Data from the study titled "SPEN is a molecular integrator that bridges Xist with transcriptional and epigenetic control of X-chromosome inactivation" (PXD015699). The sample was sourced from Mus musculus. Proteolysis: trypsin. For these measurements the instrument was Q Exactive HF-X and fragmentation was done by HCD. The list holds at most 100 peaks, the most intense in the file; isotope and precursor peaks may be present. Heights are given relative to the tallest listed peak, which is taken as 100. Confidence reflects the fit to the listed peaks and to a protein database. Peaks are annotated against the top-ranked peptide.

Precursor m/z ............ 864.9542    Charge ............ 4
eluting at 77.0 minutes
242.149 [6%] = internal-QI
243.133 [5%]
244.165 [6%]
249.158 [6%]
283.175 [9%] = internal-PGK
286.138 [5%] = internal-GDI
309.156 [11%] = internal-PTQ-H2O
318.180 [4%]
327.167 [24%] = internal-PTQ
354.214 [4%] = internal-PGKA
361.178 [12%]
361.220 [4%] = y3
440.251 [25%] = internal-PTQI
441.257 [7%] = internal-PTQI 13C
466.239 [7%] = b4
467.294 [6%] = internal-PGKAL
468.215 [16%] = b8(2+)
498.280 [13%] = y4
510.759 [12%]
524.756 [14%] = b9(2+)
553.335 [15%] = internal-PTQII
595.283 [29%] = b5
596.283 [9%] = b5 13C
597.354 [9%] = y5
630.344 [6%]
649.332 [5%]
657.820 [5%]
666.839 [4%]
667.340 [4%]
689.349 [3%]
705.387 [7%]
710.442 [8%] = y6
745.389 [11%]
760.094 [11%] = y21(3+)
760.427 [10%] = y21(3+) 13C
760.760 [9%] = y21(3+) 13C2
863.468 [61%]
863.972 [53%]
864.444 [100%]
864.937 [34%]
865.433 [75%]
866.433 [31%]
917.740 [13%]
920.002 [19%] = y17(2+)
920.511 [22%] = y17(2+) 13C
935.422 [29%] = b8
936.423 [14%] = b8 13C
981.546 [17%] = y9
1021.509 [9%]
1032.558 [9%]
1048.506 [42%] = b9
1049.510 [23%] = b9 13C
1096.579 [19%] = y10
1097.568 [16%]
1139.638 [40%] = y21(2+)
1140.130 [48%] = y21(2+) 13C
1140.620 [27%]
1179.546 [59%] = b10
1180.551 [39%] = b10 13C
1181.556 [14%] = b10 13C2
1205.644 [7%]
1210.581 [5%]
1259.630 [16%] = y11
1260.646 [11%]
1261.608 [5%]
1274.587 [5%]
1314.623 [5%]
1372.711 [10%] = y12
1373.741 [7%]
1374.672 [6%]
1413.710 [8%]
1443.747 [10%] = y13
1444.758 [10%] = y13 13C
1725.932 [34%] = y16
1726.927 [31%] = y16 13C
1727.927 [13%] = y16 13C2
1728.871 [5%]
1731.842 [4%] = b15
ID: SQIHEPENLMPTQIIPGKALYDVGDIVHSVR (99%)
Modifications: none
Molecular formula: C153H246N42O47S
Theoretical neutral mass: 3455.7871 Da
Mass error: +0.2 ppm
Explained intensity: 57%
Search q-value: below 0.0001
Residues the ladder does not order: S1-H4, P6-N8, P11-I14, P16-K18, V23-D25, S29-R31